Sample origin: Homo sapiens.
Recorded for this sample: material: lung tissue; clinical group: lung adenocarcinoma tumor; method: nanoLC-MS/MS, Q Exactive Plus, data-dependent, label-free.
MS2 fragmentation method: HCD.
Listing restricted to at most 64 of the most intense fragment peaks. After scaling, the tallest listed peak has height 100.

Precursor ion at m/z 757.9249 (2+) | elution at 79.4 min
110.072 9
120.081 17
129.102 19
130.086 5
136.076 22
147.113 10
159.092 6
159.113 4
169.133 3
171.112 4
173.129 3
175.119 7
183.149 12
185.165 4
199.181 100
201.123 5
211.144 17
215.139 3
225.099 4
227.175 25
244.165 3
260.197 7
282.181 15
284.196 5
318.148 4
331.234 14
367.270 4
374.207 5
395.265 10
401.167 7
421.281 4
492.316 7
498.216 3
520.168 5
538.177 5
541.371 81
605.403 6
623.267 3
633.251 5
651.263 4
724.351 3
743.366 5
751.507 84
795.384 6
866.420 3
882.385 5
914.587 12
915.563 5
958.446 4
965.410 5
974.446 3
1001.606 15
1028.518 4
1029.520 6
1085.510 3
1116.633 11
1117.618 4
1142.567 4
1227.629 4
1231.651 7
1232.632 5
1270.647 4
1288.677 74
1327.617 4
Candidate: LIGN[Deamidated]DSYPIPIALK
Probability correct: 0.99
Next best: none
Calculated monoisotopic mass: 1513.8392 Da | Explained intensity: 75% | Bonds covered: 9 of 13 | Organism: Homo sapiens | Observed mass: 1513.835 Da | Stretches of unproven order: S6-Y7, P8-I9, P10-I11
Assigned peaks: 129.102 y1-H2O | 130.086 y1-NH3 | 136.076 imm Y | 147.113 y1 | 171.112 int. IG | 183.149 int. PI-CO | 199.181 a2 | 211.144 int. PI | 227.175 b2 | 260.197 y2 | 282.181 int. PIA | 284.196 b3 | 331.234 y3 | 374.207 int. YPI | 395.265 int. IPIA | 401.167 int. IGN[Deamidated]D | 421.281 int. PIPI | 492.316 int. PIPIA | 541.371 y5 | 605.403 int. PIPIAL | 751.507 y7 | 1001.606 y9 | 1116.633 y10 | 1231.651 y11 | 1288.677 y12